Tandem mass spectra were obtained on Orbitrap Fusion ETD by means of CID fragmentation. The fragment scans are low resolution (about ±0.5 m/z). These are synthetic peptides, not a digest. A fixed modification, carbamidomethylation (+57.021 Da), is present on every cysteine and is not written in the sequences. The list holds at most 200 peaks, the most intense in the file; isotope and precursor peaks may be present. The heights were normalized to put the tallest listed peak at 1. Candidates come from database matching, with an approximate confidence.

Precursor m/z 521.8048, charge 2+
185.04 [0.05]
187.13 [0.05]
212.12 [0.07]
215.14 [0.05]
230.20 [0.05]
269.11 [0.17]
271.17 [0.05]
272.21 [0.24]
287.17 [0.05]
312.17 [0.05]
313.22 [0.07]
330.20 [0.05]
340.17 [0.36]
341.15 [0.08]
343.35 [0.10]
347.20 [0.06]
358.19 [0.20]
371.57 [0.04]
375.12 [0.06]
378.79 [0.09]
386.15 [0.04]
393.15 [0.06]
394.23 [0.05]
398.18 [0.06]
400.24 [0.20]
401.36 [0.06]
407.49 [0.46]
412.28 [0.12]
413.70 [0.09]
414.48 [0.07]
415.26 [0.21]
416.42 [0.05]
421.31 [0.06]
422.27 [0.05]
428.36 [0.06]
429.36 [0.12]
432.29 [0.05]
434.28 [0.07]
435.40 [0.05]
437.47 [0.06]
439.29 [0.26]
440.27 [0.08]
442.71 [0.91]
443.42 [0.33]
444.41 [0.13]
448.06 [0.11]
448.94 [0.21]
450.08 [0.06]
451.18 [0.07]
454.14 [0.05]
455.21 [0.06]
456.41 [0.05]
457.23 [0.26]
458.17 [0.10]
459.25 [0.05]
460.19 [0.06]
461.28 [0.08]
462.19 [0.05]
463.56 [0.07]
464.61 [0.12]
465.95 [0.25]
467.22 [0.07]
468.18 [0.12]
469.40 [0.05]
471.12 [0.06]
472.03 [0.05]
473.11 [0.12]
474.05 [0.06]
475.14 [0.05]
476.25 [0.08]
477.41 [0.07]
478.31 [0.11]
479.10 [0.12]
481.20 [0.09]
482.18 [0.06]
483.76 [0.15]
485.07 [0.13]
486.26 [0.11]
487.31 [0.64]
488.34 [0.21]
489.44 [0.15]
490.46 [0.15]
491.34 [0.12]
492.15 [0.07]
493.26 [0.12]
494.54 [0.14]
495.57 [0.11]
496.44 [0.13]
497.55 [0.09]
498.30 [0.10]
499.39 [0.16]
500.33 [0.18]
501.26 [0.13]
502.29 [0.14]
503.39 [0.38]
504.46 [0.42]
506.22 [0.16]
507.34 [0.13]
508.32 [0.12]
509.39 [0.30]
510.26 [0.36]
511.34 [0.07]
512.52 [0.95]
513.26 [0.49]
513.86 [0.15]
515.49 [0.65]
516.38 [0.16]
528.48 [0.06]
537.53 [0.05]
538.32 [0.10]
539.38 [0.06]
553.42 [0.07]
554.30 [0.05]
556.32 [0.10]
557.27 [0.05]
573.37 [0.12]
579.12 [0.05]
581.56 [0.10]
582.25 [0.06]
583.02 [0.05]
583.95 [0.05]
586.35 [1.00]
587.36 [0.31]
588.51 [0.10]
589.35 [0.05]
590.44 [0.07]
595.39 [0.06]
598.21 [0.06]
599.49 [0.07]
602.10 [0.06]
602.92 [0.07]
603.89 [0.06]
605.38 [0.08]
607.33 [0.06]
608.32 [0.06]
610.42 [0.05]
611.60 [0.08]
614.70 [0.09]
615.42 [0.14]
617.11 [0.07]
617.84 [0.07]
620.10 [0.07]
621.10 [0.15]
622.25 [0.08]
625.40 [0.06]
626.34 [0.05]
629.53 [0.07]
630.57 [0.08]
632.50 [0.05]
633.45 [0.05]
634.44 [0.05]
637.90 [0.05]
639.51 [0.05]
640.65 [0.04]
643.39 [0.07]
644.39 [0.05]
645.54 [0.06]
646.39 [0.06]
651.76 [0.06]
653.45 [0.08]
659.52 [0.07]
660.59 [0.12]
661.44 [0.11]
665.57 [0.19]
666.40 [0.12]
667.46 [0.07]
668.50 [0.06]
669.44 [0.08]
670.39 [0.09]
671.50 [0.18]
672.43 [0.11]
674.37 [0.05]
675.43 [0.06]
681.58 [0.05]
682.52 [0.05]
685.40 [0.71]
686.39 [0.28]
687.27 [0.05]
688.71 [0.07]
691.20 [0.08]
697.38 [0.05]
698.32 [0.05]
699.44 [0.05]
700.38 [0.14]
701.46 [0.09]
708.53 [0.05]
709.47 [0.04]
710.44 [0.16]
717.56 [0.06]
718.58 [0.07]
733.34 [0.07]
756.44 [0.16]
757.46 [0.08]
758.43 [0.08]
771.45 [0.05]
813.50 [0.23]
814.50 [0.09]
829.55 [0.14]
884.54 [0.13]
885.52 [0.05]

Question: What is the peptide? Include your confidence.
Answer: SAAGAVVSKPR
Estimated probability: 0.99

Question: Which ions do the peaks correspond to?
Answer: b3-H2O (212.12), b3 (230.20), b4-H2O (269.11), y2 (272.21), b4 (287.17), b5-H2O (340.17), b5 (358.19), y3 (400.24), y3 isotope (401.36), y8++ (407.49), b6-H2O (439.29), b6-H2O isotope (440.27), y9++ (442.71), b6 (457.23), b6 isotope (458.17), y4 (487.31), y4 isotope (488.34), p-H2O++ (512.52), b7-H2O (538.32), b7 (556.32), y5 (586.35), y5 isotope (587.36), b8 (643.39), y6 (685.40), y6 isotope (686.39), y7 (756.44), y7 isotope (757.46), b9 (771.45), y8 (813.50), y8 isotope (814.50), y9 (884.54), y9 isotope (885.52)

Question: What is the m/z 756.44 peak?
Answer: The ion y7 gives the peak at m/z 756.44; it corresponds to the last 7 residues (AVVSKPR), charge 1+.

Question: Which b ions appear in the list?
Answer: b3, b4, b5, b6, b7, b8 and b9.

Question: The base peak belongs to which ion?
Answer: m/z 586.35: y5, the last 5 residues (VSKPR), charge 1+.